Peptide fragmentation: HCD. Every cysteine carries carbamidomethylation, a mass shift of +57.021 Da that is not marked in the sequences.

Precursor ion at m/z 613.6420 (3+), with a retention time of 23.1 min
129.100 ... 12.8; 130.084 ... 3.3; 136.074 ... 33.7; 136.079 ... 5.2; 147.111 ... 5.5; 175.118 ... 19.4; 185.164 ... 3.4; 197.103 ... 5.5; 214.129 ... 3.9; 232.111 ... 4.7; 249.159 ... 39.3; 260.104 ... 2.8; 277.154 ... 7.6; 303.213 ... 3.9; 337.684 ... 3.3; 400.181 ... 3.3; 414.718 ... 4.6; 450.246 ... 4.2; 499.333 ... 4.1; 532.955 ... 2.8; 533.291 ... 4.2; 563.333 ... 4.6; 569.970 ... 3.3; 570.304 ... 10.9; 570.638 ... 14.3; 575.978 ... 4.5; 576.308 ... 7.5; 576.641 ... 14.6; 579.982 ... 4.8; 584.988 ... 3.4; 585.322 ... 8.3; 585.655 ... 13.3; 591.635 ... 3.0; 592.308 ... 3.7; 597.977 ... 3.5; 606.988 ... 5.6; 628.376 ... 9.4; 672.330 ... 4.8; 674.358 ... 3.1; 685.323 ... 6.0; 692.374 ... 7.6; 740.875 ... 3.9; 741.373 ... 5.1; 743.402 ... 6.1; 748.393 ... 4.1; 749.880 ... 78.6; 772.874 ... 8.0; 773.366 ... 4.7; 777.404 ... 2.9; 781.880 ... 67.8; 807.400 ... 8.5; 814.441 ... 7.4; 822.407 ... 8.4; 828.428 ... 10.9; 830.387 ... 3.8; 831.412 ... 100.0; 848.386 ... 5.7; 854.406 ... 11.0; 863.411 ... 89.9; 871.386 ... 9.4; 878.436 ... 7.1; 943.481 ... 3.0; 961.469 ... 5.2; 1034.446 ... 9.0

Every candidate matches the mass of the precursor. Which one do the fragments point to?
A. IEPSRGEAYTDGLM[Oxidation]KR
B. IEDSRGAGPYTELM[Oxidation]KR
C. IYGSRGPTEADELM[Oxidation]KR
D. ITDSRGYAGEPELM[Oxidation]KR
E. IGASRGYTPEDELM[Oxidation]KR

(C)

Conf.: almost certain
Identified fragments: {"y1 +R": 175.118, "y2 +K": 303.213, "y3 +M[Oxidation]": 450.246, "y4 +L": 563.333, "y5 +E": 692.374, "y6 +D": 807.400, "y7 +A": 878.436, "y14++": 781.880, "y15++ +Y": 863.411, "b2 +IY": 277.154, "b9": 961.469, "y4-CH4SO": 499.333, "y5-CH4SO": 628.376, "y5-H2O": 674.358, "y5-H2O++": 337.684, "y6-CH4SO": 743.402, "y7-CH4SO": 814.441, "y8-CH4SO": 943.481, "y14-CH4SO++": 749.880, "y14-H2O++": 772.874, "y14-NH3++": 773.366, "y15-CH4SO++": 831.412, "y15-H2O++": 854.406, "a2": 249.159, "prec-CH4SO+++": 592.308, "int. RG": 214.129, "immonium Y": 136.074}